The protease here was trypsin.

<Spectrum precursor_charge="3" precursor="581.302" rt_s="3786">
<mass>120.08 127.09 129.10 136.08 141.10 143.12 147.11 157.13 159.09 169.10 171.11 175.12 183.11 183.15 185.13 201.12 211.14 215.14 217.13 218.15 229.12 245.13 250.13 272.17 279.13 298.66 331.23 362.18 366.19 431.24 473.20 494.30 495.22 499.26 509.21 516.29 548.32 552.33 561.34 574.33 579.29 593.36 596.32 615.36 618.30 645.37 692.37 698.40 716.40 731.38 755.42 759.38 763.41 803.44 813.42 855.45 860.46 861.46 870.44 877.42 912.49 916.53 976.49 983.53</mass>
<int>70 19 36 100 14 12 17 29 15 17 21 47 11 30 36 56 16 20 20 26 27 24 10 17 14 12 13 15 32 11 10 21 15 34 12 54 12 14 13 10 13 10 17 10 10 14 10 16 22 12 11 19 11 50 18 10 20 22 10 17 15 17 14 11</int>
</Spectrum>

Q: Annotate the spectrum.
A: 147.11: y_1 +K, 218.15: y_2 +A, 331.23: y_3 +L, 494.30: y_4 +Y, 593.36: y_5 +V, 855.45: y_7 +DF, 983.53: y_8 +Q, 499.26: b_4, 250.13: b_4++, 596.32: b_5 +P, 298.66: b_5++, 759.38: b_6 +Y, 129.10: y_1-H2O, 201.12: y_2-NH3, 579.29: b_5-NH3, 731.38: a_6, 120.08: imm F, 136.08: imm Y

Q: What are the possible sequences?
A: LNRDPYQDFVYLAK - high, 99%

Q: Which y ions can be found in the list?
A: y1, y2, y3, y4, y5, y7 and y8.

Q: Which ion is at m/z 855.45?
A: It is y_7 at m/z 855.45: the last 7 residues (DFVYLAK), charge 1+.

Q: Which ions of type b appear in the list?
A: b4, b5 and b6.

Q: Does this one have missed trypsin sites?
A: 1 (after R3).